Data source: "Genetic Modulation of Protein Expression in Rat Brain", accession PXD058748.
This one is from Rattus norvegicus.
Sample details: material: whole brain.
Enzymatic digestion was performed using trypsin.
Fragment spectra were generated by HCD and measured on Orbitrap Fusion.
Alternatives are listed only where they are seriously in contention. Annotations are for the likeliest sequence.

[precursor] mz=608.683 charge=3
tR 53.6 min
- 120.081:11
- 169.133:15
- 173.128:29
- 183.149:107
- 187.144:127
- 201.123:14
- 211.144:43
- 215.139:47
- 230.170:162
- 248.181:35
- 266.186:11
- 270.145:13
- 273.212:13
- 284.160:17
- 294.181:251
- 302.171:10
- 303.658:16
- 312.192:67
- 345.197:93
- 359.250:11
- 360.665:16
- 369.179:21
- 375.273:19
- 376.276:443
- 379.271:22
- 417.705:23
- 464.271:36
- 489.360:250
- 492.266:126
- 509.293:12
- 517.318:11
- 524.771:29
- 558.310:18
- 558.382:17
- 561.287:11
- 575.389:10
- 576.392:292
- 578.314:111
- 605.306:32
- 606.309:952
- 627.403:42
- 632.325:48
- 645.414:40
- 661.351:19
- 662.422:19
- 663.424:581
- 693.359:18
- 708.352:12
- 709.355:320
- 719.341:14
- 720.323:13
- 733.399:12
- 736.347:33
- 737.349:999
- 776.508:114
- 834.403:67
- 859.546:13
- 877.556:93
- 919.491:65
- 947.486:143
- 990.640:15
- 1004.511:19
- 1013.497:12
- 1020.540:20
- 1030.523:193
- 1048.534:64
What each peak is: 376.276 [y1+]; 489.360 [y2+]; 576.392 [y3+]; 663.424 [y4+]; 776.508 [y5+]; 877.556 [y6+]; 990.640 [y7+]; 345.197 [b1+]; 492.266 [b2+]; 606.309 [b3+]; 737.349 [b4+]; 834.403 [b5+]; 947.486 [b6+]; 1048.534 [b7+]; 359.250 [y1-NH3+]; 558.382 [y3-H2O+]; 645.414 [y4-H2O+]; 859.546 [y6-H2O+]; 719.341 [b4-H2O+]; 720.323 [b4-NH3+]; 1030.523 [b7-H2O+]; 464.271 [a2+]; 578.314 [a3+]; 709.355 [a4+]; 919.491 [a6+]; 1020.540 [a7+]; 173.128 [int IS-CO]; 183.149 [int PL-CO]; 187.144 [int LT-CO]; 201.123 [int IS]; 211.144 [int PL]; 215.139 [int LT]; 284.160 [int TIS-H2O]; 294.181 [int PLT-H2O]; 302.171 [int TIS]; 312.192 [int PLT]; 120.081 [F immonium]; 230.170 [intact tag]
First choice: (tmt)-DFNMPLTISSLK(tmt), probability 99%
PTMs: a TMT 6/10/11-plex tag on the N-terminus and a TMT 6/10/11-plex tag on K12 | Elemental formula: C77[13C]8H140N16[15N]2O23S | Intensity explained: 91% | Stretches of unproven order: none